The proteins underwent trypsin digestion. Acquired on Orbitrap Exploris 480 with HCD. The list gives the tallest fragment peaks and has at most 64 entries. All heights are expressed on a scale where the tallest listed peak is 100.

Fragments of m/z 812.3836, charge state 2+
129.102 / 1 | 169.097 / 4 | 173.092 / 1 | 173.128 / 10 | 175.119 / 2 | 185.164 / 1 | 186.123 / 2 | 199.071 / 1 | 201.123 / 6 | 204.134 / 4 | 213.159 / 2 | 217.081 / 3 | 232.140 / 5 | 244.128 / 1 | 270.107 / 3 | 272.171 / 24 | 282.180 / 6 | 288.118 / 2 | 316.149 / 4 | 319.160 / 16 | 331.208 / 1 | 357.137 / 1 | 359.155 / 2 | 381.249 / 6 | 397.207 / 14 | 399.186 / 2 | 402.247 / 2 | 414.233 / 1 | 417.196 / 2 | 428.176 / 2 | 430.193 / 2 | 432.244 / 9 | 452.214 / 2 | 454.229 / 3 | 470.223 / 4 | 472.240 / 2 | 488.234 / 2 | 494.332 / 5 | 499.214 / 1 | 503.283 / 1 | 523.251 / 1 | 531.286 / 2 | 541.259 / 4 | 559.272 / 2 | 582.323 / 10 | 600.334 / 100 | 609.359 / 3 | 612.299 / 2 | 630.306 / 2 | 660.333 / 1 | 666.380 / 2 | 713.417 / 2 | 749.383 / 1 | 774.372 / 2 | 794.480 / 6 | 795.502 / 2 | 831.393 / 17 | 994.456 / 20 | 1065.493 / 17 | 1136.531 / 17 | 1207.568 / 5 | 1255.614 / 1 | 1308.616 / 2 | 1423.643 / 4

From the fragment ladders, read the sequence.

Taking the precursor at m/z 812.3836 with its charge of 2+, we get a neutral mass of 1622.753 Da.

y ions read from the C-terminal end; the starting point is water plus a proton (19.018):
y1 175.119: +156.101 = R
y2 232.140: +57.021 = G
y3 331.208: +99.068 = V
y4 402.247: +71.039 = A
y5 531.286: +129.039 = E
y6 660.333: +129.047 = E
y7 774.372: +114.039 = N
y8 831.393: +57.021 = G
y9 994.456: +163.063 = Y
y10 1065.493: +71.037 = A
y11 1136.531: +71.038 = A
y12 1207.568: +71.037 = A
y13 1308.616: +101.048 = T
y14 1423.643: +115.027 = D
Last y -> MH+ (whole peptide): 200.12 = a gap consistent with L/I + S, or T + V

b series | from N-terminus | start H+ (1.007):
b2 201.123: +200.116 = a gap consistent with L/I + S, or T + V
b3 316.149: +115.026 = D
b4 417.196: +101.047 = T
b5 488.234: +71.038 = A
b6 559.272: +71.038 = A
b7 630.306: +71.034 = A

Together the steps give [200.116]DTAAAYGNEEAVGR, with each open stretch written as its mass.

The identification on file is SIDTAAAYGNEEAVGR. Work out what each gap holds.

200.116: SI, 200.116 by calculation
Its calculated mass is 1622.754 Da, and the precursor gives 1622.753.

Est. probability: 99%
Assigned peaks: y_9 at 994.456; y_11 at 1136.531; y_8 at 831.393; y_10 at 1065.493; a_2 at 173.128; b_2 at 201.123; y_12 at 1207.568; y_2 at 232.140; b_5-H2O at 470.223; b_3 at 316.149; y_14 at 1423.643; b_6-H2O at 541.259; int DTA-H2O at 270.107; int DTAA at 359.155; b_4 at 417.196; b_4-H2O at 399.186; y_7 at 774.372; y_4 at 402.247; y_5 at 531.286; b_7-H2O at 612.299; b_6 at 559.272; int DTA at 288.118; y_13 at 1308.616; b_5 at 488.234; y_1 at 175.119; b_7 at 630.306; y_3 at 331.208; int TAA at 244.128; y_6 at 660.333